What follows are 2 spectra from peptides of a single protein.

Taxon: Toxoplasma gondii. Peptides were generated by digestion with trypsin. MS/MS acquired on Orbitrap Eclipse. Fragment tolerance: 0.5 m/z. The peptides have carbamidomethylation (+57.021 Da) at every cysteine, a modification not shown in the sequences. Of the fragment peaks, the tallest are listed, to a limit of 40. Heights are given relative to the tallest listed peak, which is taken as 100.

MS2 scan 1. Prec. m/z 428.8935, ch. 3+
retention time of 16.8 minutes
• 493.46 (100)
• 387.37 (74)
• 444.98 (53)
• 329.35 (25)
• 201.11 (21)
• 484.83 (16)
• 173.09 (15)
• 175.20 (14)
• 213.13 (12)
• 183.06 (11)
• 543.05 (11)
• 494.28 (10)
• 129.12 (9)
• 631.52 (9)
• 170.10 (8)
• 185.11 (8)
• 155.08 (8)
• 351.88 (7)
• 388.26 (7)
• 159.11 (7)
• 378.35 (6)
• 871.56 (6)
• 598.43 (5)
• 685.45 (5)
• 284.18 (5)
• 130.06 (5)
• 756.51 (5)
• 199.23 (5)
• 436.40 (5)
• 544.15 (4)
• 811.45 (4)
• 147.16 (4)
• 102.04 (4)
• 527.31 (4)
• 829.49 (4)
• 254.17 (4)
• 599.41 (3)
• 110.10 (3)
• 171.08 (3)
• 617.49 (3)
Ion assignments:
175.20,y1 +R
351.88,y6^2
387.37,y7^2 +A
444.98,y8^2 +D
493.46,y9^2 +P
329.35,y9^3
543.05,y10^2 +V
201.11,b2 +EA
527.31,y4-NH3
598.43,y5-NH3
183.06,b2-H2O
102.04,a1
173.09,a2
Putative IDs:
1. EAVPDASANVRR 99%

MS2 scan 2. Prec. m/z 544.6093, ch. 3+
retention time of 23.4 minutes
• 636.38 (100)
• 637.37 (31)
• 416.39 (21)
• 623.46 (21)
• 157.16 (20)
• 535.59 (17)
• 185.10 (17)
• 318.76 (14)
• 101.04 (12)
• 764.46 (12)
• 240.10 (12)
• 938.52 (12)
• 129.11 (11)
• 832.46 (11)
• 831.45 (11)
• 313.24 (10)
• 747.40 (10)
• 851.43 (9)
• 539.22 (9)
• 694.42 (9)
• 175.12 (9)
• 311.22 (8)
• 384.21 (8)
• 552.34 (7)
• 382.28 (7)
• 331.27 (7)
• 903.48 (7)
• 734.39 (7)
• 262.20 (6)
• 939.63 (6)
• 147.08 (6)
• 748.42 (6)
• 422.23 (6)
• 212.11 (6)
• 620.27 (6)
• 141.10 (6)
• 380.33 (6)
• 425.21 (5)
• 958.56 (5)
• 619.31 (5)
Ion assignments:
175.12,y1 +R
262.20,y2 +S
425.21,y3 +Y
539.22,y4 +N
636.38,y5 +P
318.76,y5^2
764.46,y6 +Q
851.43,y7 +S
938.52,y8 +S
185.10,b2 +IA
313.24,b3 +Q
384.21,b4 +A
552.34,b6 +PA
623.46,b7 +A
694.42,b8 +A
619.31,y5-NH3
747.40,y6-NH3
382.28,b9-H2O^2
157.16,a2 or y1-H2O
637.37,y5+i
748.42,y6-NH3+i
939.63,y8+i
Putative IDs:
1. IAQAPAAASSQPNYSR 99%

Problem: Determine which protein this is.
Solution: Alveolin domain containing intermediate filament IMC15 (ALV5, A0A125YIK3).

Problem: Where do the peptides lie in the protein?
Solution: EAVPDASANVRR (13-24), IAQAPAAASSQPNYSR (290-305).

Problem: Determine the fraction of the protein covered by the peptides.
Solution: Sequence coverage: 28/692 residues, 4%.